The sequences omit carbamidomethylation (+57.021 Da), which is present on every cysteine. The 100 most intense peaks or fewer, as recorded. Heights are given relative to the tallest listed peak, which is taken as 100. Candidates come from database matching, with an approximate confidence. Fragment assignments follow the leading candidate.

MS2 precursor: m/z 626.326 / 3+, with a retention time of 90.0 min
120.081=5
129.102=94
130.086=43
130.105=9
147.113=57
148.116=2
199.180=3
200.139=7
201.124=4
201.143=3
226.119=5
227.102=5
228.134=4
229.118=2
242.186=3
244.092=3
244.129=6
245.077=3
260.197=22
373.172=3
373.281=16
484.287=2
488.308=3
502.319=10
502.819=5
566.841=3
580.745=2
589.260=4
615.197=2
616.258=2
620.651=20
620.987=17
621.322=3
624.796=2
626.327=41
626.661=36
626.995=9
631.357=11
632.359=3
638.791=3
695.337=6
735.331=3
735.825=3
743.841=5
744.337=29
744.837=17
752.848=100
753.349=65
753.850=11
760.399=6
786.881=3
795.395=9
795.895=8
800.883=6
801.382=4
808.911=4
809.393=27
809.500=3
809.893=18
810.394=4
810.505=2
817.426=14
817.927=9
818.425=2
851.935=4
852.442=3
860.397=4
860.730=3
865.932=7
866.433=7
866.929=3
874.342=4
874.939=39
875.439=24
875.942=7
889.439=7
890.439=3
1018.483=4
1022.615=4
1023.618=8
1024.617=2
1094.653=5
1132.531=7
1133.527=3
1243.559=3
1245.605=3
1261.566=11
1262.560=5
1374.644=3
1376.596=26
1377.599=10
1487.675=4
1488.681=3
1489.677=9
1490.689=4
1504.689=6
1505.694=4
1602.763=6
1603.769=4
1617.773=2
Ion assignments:
147.11: y1
260.20: y2
373.28: y3
488.31: y4
502.32: y8 2+
566.84: y9 2+
631.36: y10 2+
817.43: y13 2+
874.94: y14 2+
244.13: b2
373.17: b3
616.26: b5
874.34: b7
589.26: b9 2+
638.79: b10 2+
695.34: b11 2+
1504.69: b12
752.85: b12 2+
1617.77: b13
809.39: b13 2+
865.93: b14 2+
129.10: y1-H2O
130.09: y1-NH3
242.19: y2-H2O
808.91: y13-NH3 2+
226.12: b2-H2O
227.10: b2-NH3
580.75: b9-NH3 2+
1487.68: b12-NH3
743.84: b12-H2O 2+
744.34: b12-NH3 2+
800.88: b13-NH3 2+
620.65: precursor-NH3 3+
626.33: precursor 3+
201.12: internal-LD-CO
229.12: internal-LD
244.09: internal-EN
245.08: internal-DE
484.29: internal-RVLD
120.08: F immonium
130.11: y1-H2O isotope
148.12: y1 isotope
502.82: y8 2+ isotope
620.99: precursor-NH3 3+ isotope
621.32: precursor-NH3 3+ 2nd isotope
626.66: precursor 3+ isotope
627.00: precursor 3+ 2nd isotope
744.84: b12-NH3 2+ isotope
753.35: b12 2+ isotope
753.85: b12 2+ 2nd isotope
801.38: b13-NH3 2+ isotope
809.89: b13 2+ isotope
810.39: b13 2+ 2nd isotope
817.93: y13 2+ isotope
818.43: y13 2+ 2nd isotope
866.43: b14 2+ isotope
866.93: b14 2+ 2nd isotope
875.44: y14 2+ isotope
875.94: y14 2+ 2nd isotope
1488.68: b12-NH3 isotope
1505.69: b12 isotope
Best match: KDENEEEFRVLDILK (99%)
Modifications: none
Elemental formula: C82H133N21O29
Intensity explained: 81%
Backbone bonds with an ion: 12 of 14
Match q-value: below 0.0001
Protein: 28S ribosomal protein S35, mitochondrial (LOC113508990, A0A7E5X5V2)
Protein's organism: Trichoplusia ni
Measured neutral mass: 1875.956 Da
Order not fixed by the main ion series: N4-E5, F8-R9

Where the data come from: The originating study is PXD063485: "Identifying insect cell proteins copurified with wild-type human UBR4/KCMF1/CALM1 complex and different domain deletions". Sampled organism(s): Trichoplusia ni. Sample conditions: strain: High Five cells; material: purified recombinant human UBR4/KCMF1/CALM1 complex with copurified insect proteins; extract: HisTrap affinity and size-exclusion purification. Digested with trypsin. Mass spectrometer: Orbitrap Exploris 480. Fragmentation method: HCD.